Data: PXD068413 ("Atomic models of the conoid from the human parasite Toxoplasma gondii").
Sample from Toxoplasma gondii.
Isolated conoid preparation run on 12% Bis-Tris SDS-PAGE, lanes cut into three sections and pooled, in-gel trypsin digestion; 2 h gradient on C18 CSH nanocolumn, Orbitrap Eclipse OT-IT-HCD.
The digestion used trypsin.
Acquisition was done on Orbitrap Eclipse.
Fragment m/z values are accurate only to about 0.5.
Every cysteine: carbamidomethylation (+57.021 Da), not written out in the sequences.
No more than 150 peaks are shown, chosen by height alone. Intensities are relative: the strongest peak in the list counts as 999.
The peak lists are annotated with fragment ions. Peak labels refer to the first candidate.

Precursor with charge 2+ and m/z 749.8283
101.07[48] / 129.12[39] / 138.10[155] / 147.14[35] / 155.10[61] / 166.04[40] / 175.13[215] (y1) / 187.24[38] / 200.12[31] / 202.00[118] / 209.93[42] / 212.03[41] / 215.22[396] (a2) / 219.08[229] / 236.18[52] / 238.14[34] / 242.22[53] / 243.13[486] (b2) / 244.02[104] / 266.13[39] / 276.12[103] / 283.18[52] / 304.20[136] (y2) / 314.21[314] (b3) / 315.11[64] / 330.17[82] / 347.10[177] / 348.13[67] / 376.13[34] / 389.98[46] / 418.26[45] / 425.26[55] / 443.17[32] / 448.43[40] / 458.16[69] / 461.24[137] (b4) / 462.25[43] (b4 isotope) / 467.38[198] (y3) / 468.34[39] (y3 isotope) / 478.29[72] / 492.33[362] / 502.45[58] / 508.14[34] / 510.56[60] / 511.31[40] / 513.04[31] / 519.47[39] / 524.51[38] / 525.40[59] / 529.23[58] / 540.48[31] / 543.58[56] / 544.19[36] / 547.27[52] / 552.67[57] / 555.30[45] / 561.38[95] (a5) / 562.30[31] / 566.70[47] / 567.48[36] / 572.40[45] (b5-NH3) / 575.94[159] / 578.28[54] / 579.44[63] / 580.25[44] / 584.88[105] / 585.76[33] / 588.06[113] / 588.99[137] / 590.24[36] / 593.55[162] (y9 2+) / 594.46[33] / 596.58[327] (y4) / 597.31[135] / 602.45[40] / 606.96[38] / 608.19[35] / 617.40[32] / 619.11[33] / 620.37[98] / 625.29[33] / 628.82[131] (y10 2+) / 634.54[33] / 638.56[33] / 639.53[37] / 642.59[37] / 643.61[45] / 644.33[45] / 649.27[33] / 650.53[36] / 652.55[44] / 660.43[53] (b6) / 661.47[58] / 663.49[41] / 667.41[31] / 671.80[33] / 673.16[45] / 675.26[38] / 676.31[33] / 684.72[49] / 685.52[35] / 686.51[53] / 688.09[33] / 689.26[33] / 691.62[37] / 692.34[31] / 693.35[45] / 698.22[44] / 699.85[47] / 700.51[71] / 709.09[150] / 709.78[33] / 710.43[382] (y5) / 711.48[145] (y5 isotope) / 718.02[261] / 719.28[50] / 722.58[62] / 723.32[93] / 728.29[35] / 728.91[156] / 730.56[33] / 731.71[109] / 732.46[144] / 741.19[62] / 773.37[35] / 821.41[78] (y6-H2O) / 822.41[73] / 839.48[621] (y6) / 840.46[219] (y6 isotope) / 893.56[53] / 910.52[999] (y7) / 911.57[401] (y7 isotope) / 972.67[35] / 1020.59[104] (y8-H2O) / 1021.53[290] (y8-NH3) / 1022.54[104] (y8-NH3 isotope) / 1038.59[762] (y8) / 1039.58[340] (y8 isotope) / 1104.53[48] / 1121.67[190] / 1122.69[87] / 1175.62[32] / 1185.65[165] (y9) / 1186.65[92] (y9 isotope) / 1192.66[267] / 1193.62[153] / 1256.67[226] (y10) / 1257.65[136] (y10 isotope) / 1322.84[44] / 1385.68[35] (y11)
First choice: LEAM[+15.9949]QAENEYER
Conf.: 99%
Formula: C61H95N17O25S; Precursor error: +1.0 ppm; Share of listed intensity explained: 50%; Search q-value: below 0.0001; Protein: Transmembrane protein (TGME49_238100, A0A125YUL0); Taxon: Toxoplasma gondii; Observed mass: 1497.642 Da